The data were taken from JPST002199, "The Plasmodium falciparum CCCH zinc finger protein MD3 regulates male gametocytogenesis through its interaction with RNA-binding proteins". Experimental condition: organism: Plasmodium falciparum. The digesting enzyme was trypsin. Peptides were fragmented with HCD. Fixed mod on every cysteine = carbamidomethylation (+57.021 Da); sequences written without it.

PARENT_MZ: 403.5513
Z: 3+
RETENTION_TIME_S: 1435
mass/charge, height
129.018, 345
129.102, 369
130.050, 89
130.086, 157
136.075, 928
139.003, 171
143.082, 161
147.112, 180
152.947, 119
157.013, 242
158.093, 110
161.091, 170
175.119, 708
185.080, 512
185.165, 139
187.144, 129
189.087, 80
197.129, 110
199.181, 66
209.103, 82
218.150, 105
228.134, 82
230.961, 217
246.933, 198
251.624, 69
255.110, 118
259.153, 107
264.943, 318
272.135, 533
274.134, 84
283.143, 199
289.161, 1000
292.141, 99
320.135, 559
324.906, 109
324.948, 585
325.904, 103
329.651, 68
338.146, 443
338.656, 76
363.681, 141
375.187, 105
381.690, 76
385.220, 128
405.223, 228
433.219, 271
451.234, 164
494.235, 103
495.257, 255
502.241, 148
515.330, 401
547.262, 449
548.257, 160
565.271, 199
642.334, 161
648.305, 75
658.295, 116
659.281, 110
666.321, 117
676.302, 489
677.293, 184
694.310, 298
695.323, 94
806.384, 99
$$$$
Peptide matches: {"EAHINELINR": "high"}
Mods: none; Elemental formula: C51H85N17O17; Calculated mass: 1207.6309 Da; Mass error: +0.9 ppm; Cleavages seen: 6 of 9; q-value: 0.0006; Order not fixed by the main ion series: E1-H3
Explained peaks: y1 (175.119), y2 (289.161), y4 (515.330), b3 (338.146), b4 (451.234), b5 (565.271), b5++ (283.143), b6 (694.310), y1-NH3 (158.093), y2-NH3 (272.135), y3-NH3 (385.220), b3-H2O (320.135), b4-H2O (433.219), b5-H2O (547.262), b5-H2O++ (274.134), b6-H2O (676.302), b6-NH3 (677.293), b6-H2O++ (338.656), a6 (666.321), internal-AH (209.103), internal-IN (228.134), internal-HINE (494.235)